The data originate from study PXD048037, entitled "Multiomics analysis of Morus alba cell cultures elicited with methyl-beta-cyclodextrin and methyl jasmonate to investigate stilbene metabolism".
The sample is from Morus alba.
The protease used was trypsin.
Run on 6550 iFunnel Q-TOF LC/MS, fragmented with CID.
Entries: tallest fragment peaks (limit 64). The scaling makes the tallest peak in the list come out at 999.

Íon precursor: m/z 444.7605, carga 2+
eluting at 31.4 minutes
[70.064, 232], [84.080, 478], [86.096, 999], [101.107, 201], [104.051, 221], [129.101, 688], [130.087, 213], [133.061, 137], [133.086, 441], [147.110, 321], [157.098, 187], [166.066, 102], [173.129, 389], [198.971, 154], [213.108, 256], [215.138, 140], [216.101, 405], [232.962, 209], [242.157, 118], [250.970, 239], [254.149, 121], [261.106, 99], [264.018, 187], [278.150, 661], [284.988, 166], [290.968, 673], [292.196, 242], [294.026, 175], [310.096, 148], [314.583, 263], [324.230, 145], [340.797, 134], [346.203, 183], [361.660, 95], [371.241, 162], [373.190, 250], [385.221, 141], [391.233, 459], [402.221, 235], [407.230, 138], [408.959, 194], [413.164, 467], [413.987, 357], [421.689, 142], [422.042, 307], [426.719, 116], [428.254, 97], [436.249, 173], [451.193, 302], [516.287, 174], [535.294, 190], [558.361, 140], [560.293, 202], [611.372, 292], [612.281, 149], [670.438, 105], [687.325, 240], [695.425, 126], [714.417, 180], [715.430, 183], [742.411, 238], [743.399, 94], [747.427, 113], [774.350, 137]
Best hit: MRPILMK (strong)
Modifications: none
Elemental formula: C39H73N11O8S2
Bond coverage: 3 of 6
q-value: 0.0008
Precursor neutral mass: 887.506 Da
Order not fixed by the main ion series: M1-I4
Annotated peaks: 86.096 [imm L/I], 129.101 [y1-H2O], 278.150 [y2], 84.080 [imm K-NH3], 391.233 [y3], 147.110 [y1], 611.372 [b5], 742.411 [b6], 70.064 [imm P], 104.051 [imm M], 130.087 [y1-NH3], 101.107 [imm K], 436.249 [prec-NH3(2+)]